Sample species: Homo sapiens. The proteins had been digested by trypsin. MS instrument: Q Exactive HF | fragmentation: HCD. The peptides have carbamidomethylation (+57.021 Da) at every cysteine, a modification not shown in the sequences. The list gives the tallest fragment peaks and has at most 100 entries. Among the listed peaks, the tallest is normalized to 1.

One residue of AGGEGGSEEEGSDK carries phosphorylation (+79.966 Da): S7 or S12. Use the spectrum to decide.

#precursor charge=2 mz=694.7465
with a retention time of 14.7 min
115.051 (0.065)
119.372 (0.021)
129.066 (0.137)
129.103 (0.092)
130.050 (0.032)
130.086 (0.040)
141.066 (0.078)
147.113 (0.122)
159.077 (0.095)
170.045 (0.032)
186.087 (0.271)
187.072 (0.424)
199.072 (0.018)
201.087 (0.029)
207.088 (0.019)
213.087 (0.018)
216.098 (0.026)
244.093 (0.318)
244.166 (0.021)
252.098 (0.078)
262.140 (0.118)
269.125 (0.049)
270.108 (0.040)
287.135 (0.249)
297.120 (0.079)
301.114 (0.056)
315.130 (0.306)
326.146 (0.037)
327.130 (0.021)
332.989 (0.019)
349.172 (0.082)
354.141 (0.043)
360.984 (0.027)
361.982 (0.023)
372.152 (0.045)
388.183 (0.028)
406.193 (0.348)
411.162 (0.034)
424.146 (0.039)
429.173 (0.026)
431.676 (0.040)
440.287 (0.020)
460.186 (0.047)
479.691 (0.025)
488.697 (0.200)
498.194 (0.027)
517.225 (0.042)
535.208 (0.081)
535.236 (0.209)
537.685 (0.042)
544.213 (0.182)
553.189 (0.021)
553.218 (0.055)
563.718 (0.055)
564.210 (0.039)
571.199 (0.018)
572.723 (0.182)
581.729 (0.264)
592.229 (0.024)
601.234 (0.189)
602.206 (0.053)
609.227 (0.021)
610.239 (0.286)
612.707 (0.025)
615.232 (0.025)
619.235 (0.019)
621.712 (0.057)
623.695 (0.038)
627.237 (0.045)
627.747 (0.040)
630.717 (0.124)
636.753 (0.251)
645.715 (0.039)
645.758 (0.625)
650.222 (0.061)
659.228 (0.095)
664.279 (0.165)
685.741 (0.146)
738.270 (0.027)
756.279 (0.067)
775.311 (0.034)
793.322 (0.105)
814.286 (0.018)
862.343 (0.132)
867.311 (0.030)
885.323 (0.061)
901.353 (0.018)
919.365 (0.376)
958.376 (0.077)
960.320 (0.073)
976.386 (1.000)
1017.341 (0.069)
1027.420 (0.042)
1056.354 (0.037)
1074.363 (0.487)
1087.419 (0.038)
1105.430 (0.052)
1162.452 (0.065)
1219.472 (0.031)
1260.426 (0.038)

The site is S7, that is, AGGEGGS[Phospho]EEEGSDK. Judged by y4 at 406.193, y5 at 535.236 and y6 at 664.279, the fit is to S7 and not to S12.

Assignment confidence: 0.99
Peak assignments:
147.113	y1
262.140	y2
349.172	y3
406.193	y4
535.236	y5
664.279	y6
793.322	y7
960.320	y8
1017.341	y9
1074.363	y10
537.685	y10²⁺
602.206	y11²⁺
1260.426	y12
630.717	y12²⁺
659.228	y13²⁺
129.066	b2
186.087	b3
315.130	b4
372.152	b5
429.173	b6
129.103	y1-H2O
130.086	y1-NH3
388.183	y4-H2O
517.225	y5-H2O
775.311	y7-H2O
862.343	y8-H3PO4
431.676	y8-H3PO4²⁺
919.365	y9-H3PO4
460.186	y9-H3PO4²⁺
976.386	y10-H3PO4
1056.354	y10-H2O
488.697	y10-H3PO4²⁺
1105.430	y11-H3PO4
553.218	y11-H3PO4²⁺
1162.452	y12-H3PO4
581.729	y12-H3PO4²⁺
621.712	y12-H2O²⁺
1219.472	y13-H3PO4
610.239	y13-H3PO4²⁺
650.222	y13-H2O²⁺
297.120	b4-H2O
354.141	b5-H2O
411.162	b6-H2O
498.194	b7-H3PO4
627.237	b8-H3PO4
756.279	b9-H3PO4
885.323	b10-H3PO4
287.135	a4
645.758	p-H3PO4²⁺
685.741	p-H2O²⁺
115.051	internal GG
159.077	internal GE-CO
187.072	internal GE
244.093	internal GGE
301.114	internal GGEG